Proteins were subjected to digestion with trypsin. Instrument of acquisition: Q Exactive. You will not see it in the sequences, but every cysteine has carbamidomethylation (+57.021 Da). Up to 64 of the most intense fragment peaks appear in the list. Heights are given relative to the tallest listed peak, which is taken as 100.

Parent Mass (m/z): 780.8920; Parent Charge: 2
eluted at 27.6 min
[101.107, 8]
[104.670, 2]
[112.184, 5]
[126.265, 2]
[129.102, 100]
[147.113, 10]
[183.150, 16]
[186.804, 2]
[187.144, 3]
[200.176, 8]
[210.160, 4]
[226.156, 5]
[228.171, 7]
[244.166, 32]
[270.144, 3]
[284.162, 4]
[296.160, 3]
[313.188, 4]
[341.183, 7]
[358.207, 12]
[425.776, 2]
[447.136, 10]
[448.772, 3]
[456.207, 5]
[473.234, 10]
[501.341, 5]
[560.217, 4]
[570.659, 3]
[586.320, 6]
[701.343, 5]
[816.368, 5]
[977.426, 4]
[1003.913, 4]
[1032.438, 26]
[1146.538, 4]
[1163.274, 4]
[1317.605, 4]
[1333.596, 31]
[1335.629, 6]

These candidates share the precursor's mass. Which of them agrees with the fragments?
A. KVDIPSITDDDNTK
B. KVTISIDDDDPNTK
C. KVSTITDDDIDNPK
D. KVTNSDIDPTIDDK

Answer C: KVSTITDDDIDNPK. How many b and y ions does each candidate match? 3 for A, 4 for B, 11 for C and 3 for D.

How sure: very high
Peak annotations:
101.107 a1
129.102 y1-H2O
147.113 y1
200.176 a2
210.160 b2-H2O
226.156 y2-H2O
228.171 b2
244.166 y2
341.183 y3-NH3
358.207 y3
447.136 int(TDDD)
456.207 y4-NH3
473.234 y4
586.320 y5
701.343 y6
816.368 y7
1032.438 y9
1317.605 b12
1333.596 y12